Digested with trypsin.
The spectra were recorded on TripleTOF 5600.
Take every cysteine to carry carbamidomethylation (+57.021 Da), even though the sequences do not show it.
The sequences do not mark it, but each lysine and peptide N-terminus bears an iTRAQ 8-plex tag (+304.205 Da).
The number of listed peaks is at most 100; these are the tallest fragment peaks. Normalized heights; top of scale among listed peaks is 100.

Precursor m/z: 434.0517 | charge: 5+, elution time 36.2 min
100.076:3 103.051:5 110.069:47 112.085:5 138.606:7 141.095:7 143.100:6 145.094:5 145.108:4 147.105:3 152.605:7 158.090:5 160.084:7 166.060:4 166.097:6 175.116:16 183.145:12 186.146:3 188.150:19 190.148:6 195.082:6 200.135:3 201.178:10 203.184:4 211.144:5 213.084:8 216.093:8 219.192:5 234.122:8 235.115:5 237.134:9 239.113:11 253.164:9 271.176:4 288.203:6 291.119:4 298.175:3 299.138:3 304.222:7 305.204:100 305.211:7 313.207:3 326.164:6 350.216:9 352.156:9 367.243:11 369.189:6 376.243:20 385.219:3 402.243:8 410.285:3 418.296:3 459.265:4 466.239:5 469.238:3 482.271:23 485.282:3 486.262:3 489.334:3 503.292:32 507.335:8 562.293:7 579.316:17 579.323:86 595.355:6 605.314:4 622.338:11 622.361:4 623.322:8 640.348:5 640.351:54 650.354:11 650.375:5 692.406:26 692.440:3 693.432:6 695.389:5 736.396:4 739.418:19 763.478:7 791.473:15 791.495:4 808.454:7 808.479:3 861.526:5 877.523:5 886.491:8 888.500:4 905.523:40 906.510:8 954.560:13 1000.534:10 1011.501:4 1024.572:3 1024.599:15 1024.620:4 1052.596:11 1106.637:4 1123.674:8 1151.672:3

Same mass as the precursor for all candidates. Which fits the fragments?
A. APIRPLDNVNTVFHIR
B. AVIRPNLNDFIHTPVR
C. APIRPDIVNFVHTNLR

Pick C, APIRPDIVNFVHTNLR.

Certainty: 0.99
Fragment assignments:
| m/z | ion |
|---|---|
| 110.069 | Imm-H |
| 112.085 | Imm-R-17 |
| 158.090 | y(1)-17 |
| 175.116 | y(1) |
| 271.176 | y(2)-17 |
| 288.203 | y(2) |
| 305.211 | cleaved tag |
| 367.243 | int PIR |
| 369.189 | int RPD |
| 376.243 | b(1) |
| 385.219 | y(3)-17 |
| 402.243 | y(3) |
| 466.239 | int HTNL |
| 482.271 | int IRPD |
| 485.282 | y(4)-18 |
| 486.262 | y(4)-17 |
| 503.292 | y(4) |
| 579.323 | int PIRPD |
| 622.338 | y(5)-18 |
| 623.322 | y(5)-17 |
| 640.351 | y(5) |
| 692.406 | int PIRPDI |
| 739.418 | y(6) |
| 886.491 | y(7) |
| 954.560 | b(6) |
| 1000.534 | y(8) |